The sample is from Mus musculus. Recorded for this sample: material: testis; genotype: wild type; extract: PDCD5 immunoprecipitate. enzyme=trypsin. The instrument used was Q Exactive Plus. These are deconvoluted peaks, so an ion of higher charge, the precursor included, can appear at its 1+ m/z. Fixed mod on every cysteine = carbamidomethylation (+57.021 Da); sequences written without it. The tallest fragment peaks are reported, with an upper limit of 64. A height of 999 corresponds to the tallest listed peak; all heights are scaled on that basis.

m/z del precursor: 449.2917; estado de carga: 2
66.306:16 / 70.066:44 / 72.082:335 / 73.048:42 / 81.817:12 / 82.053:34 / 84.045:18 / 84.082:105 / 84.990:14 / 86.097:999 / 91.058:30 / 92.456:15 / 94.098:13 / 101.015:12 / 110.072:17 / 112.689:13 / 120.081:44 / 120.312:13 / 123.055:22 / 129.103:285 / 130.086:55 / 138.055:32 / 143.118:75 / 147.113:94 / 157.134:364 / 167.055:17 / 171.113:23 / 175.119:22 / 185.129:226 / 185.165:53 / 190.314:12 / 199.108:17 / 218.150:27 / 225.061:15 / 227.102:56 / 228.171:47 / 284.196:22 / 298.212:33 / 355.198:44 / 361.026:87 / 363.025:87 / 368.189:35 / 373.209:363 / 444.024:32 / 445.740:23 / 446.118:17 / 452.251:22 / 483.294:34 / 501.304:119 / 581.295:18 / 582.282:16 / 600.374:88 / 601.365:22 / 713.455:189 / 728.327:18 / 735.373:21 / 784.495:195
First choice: LALVKPEK
Chance of being right: 99%
PTMs: none | Elemental formula: C42H76N10O11 | Cleavages seen: 6 of 7 | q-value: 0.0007 | Protein's organism: Mus musculus | Neutral mass: 896.569 Da | Termini: one end was not made by the enzyme | Order not fixed by the main ion series: P6-E7
Peak assignments: [(147.11, "y1"), (373.21, "y3"), (501.30, "y4"), (600.37, "y5"), (713.46, "y6"), (784.50, "y7"), (185.13, "b2"), (298.21, "b3"), (129.10, "y1-H2O"), (130.09, "y1-NH3"), (355.20, "y3-H2O"), (483.29, "y4-H2O"), (157.13, "a2"), (199.11, "int(PE-CO)"), (227.10, "int(PE)"), (228.17, "int(VK)"), (284.20, "int(ALV)"), (70.07, "P immonium"), (72.08, "V immonium"), (84.05, "E-H2O immonium"), (84.08, "K-NH3 immonium"), (86.10, "L/I immonium")]